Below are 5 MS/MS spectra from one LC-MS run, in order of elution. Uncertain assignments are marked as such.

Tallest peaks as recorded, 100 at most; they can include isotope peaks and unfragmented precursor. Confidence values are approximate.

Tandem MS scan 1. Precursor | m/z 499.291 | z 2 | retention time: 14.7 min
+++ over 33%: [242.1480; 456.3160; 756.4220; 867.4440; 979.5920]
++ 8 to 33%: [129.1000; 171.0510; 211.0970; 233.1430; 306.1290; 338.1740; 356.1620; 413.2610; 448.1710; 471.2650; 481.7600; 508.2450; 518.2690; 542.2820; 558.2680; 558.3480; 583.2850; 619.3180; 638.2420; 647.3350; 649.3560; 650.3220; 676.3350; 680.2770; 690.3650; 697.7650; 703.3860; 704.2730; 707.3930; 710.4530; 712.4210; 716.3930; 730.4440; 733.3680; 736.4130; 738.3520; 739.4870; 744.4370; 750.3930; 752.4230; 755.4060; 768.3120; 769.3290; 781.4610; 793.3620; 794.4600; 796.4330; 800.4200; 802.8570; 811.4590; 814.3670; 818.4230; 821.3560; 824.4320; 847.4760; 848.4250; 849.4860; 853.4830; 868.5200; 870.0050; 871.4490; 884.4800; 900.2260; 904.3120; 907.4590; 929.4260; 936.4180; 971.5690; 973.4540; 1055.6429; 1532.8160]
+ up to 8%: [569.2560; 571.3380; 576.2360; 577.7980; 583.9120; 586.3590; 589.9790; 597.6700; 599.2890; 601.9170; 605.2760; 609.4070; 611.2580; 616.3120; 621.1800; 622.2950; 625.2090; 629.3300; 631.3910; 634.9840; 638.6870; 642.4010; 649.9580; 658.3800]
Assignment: not identified

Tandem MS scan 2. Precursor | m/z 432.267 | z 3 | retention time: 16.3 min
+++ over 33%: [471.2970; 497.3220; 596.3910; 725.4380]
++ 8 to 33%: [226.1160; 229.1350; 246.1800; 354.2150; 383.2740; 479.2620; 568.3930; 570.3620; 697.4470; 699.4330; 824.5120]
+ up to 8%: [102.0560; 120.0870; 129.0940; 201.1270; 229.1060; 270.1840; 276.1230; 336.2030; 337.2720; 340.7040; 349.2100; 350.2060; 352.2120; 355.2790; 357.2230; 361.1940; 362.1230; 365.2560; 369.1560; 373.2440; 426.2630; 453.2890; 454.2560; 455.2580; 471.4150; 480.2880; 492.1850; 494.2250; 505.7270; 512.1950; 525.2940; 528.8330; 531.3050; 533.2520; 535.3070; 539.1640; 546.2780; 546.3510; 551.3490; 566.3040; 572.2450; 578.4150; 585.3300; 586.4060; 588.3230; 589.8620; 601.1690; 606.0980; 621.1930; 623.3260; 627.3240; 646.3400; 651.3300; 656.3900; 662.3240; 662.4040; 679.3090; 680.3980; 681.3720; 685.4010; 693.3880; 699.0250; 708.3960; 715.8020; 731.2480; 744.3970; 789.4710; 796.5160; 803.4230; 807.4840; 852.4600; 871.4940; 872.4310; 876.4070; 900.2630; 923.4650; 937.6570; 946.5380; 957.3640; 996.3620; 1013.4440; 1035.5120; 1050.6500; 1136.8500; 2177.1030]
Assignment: RLLNVEVPQKV
How sure: confident
Modified residues: none; Calculated mass: 1293.7769 Da; Bond coverage: 7 of 10; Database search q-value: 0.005; From protein: Inner centromere protein (INCENP, Q9NQS7); Position in protein: 361-371; Species: Homo sapiens
Peaks accounted for: 102.0560 -> immonium E, 226.1160 -> internal PQ, 246.1800 -> y2+, 270.1840 -> b2+, 350.2060 -> y6++, 354.2150 -> b6-H2O++, 355.2790 -> a3+, 357.2230 -> y3-NH3+, 365.2560 -> b3-H2O+, 383.2740 -> b3+, 426.2630 -> p-H2O+++, 453.2890 -> y4-H2O+, 454.2560 -> y4-NH3+, 471.2970 -> y4+, 480.2880 -> b4-NH3+, 497.3220 -> b4+, 525.2940 -> b9++, 568.3930 -> a5+, 570.3620 -> y5+, 596.3910 -> b5+, 681.3720 -> y6-H2O+, 697.4470 -> a6+, 708.3960 -> b6-NH3+, 725.4380 -> b6+, 796.5160 -> a7+, 807.4840 -> b7-NH3+, 824.5120 -> b7+

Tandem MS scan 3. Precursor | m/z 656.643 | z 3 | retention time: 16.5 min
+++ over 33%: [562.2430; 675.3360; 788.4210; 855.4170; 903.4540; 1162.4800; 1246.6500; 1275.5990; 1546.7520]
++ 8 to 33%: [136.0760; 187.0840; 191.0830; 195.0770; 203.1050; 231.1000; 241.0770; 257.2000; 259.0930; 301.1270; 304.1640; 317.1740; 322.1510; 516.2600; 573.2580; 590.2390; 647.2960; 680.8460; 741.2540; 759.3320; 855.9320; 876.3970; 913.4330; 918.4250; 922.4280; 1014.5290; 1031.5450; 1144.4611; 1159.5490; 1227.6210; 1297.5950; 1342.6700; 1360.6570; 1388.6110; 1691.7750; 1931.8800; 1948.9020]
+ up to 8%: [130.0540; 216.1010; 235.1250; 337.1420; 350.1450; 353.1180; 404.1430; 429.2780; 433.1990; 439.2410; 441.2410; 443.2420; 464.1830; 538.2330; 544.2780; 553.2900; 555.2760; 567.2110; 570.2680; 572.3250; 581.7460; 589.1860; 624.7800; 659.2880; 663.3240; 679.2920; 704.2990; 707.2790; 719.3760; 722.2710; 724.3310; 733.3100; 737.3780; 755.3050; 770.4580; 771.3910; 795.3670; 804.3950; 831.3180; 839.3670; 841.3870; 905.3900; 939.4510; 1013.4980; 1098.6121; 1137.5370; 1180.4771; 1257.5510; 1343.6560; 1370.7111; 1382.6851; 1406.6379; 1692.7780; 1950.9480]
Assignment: EEVYDYIMHILMHFQ
How sure: leaning
Peaks accounted for: 130.0540 -> y1-NH3+, 136.0760 -> immonium Y, 216.1010 -> y3++, 231.1000 -> a2+, 241.0770 -> b2-H2O+, 259.0930 -> b2+, 562.2430 -> y4+, 581.7460 -> b9-H2O++, 647.2960 -> b10++, 675.3360 -> y5+, 724.3310 -> y11++, 771.3910 -> y6-NH3+, 788.4210 -> y6+, 855.4170 -> y13++, 855.9320 -> y13++ iso1, 1162.4800 -> b9-H2O+, 1180.4771 -> b9+, 1275.5990 -> b10-H2O+, 1388.6110 -> b11-H2O+, 1406.6379 -> b11+, 1691.7750 -> y13-H2O+, 1692.7780 -> y13-H2O+ iso1

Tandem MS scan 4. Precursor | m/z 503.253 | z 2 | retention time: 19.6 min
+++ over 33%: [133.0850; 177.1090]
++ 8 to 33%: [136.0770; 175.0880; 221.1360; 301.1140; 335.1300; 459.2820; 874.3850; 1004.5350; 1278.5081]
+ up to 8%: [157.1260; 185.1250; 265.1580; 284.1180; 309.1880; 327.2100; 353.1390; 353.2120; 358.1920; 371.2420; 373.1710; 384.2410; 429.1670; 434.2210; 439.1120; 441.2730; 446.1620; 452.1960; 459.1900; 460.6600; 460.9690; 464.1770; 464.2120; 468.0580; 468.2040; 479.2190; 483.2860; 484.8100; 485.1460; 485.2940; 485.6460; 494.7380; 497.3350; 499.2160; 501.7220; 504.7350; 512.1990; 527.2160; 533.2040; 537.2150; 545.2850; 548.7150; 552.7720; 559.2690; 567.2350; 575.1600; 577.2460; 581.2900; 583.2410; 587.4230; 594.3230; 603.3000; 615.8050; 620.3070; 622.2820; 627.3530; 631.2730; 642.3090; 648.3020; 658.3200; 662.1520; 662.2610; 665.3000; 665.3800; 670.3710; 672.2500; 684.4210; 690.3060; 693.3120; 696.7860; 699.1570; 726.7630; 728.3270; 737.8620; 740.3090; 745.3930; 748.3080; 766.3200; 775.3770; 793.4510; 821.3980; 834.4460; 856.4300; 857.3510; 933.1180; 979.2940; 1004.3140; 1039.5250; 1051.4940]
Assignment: no peptide assigned

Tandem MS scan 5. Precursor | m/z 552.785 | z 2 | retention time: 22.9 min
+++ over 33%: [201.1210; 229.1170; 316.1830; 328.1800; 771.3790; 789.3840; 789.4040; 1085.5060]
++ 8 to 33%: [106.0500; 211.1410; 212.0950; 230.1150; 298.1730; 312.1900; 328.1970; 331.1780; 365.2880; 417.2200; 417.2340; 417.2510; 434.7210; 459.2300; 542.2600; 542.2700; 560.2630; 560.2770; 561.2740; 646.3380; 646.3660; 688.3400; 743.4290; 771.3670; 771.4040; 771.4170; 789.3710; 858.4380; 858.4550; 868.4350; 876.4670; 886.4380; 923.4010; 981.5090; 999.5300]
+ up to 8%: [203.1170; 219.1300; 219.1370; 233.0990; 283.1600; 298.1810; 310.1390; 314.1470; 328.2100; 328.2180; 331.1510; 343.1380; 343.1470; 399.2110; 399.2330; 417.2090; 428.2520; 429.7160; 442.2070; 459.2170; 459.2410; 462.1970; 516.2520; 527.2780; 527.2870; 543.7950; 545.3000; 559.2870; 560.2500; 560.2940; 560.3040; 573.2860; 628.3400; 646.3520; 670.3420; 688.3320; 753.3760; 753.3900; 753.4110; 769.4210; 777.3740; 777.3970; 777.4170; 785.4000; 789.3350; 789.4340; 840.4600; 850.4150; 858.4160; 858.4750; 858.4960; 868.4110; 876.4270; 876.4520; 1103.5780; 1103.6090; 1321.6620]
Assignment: DIVMTQTPLS
How sure: confident
Modified residues: none; Calculated mass: 1103.5533 Da; Bond coverage: 8 of 9; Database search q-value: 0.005
Peaks accounted for: 106.0500 -> y1+, 201.1210 -> a2+, 211.1410 -> internal PL, 219.1370 -> y2+, 229.1170 -> b2+, 230.1150 -> internal TQ, 233.0990 -> internal MT, 298.1730 -> y3-H2O+, 312.1900 -> internal TPL, 316.1830 -> y3+, 328.1800 -> b3+, 399.2330 -> y4-H2O+, 417.2340 -> y4+, 459.2300 -> b4+, 462.1970 -> internal MTQT, 527.2780 -> y5-H2O+, 542.2600 -> b5-H2O+, 543.7950 -> p-H2O++, 545.3000 -> y5+, 560.2770 -> b5+, 628.3400 -> y6-H2O+, 646.3380 -> y6+, 670.3420 -> b6-H2O+, 688.3320 -> b6+, 771.3670 -> b7-H2O+, 777.3740 -> y7+, 789.3840 -> b7+, 858.4380 -> y8-H2O+, 868.4350 -> b8-H2O+, 876.4520 -> y8+, 886.4380 -> b8+, 981.5090 -> b9-H2O+, 999.5300 -> b9+

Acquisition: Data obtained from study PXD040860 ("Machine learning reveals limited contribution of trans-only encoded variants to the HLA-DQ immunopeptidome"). The sample under study is from Homo sapiens. Experimental condition: run type: fraction series; strain: IHW09093; material: HLA-homozygous B lymphoblastoid cells; medium: RPMI with 15% fetal bovine serum and sodium pyruvate; extract: HLA-DQ-bound peptides (SPVL3 antibody affinity eluate); fraction: RP-HPLC fraction 20. Take into account that no protease digestion was applied to these peptides. Spectra from TripleTOF 5600.